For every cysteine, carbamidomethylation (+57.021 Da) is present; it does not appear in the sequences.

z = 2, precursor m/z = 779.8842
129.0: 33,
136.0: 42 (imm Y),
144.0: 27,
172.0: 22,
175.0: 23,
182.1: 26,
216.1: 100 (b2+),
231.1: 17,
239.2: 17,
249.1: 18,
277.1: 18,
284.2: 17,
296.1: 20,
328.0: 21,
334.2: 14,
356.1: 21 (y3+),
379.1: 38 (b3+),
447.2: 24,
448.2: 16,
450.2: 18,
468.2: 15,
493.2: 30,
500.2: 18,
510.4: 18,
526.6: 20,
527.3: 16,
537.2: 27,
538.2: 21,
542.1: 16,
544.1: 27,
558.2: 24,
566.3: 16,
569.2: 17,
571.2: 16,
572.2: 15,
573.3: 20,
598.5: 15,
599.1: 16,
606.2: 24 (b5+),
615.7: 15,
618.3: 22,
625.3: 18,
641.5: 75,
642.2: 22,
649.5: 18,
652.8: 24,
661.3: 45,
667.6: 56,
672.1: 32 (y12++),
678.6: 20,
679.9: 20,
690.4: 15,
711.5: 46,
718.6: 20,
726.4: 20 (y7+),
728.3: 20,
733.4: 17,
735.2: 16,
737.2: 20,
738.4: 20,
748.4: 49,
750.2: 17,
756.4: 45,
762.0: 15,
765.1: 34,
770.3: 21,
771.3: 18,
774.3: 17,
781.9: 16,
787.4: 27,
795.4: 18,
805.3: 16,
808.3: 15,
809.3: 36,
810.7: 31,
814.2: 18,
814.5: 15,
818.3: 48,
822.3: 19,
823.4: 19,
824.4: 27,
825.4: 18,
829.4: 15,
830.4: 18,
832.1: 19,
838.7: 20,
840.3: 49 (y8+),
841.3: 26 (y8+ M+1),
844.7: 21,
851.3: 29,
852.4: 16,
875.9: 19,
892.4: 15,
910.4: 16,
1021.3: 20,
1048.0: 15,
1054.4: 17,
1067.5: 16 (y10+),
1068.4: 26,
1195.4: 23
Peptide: TNYININGNQASLH
P(correct): 60%
Not ruled out: something else, probability 40%

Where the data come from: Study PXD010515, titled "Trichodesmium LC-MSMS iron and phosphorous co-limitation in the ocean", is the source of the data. Origin (species): Trichodesmium erythraeum IMS101. Sample conditions: strain: IMS101. enzyme=trypsin. Note that the instrument was Orbitrap Fusion. Expect fragment mass errors of up to 0.5 m/z.